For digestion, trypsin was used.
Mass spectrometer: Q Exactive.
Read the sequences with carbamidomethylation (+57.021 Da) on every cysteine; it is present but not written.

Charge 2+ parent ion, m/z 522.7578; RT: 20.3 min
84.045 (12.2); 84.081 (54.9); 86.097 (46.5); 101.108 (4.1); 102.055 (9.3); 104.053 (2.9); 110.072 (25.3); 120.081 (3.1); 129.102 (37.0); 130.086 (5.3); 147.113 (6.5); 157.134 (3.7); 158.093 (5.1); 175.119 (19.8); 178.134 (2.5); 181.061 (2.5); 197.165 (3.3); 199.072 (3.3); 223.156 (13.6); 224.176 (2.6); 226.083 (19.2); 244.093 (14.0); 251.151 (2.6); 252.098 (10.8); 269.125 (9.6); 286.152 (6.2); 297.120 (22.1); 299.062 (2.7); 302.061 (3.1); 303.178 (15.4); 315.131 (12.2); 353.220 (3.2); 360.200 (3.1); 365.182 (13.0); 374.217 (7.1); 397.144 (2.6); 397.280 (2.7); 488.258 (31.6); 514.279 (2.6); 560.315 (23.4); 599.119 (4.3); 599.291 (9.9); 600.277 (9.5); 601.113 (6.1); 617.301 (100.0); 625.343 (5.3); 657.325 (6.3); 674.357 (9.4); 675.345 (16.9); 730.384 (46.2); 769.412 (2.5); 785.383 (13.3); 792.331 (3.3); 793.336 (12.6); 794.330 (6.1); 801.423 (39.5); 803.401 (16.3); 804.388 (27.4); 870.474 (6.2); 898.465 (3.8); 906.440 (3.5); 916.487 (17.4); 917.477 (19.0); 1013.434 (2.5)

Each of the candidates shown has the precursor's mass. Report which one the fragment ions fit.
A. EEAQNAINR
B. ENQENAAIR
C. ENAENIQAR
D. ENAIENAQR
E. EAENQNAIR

Answer: D (ENAIENAQR). Counting the matched b and y ions gives 1 for A, 3 for B, 6 for C, 9 for D and 1 for E.

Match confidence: firm, 99%
Assignments: 84.045: E-18 immonium, 86.097: L/I immonium, 102.055: a1, 158.093: y1-17, 175.119: y1, 226.083: b2-18, 244.093: b2, 286.152: y2-17, 297.120: b3-18, 303.178: y2, 315.131: b3, 374.217: y3, 488.258: y4, 599.291: y5-18, 600.277: y5-17, 617.301: y5, 730.384: y6, 801.423: y7
Further peaks fit a co-eluting peptide: KLENSLANR, 2+, precursor 522.79. Ions: 360.200: y3, 560.315: y5, 674.357: y6, 803.401: y7, 870.474: b8, 916.487: y8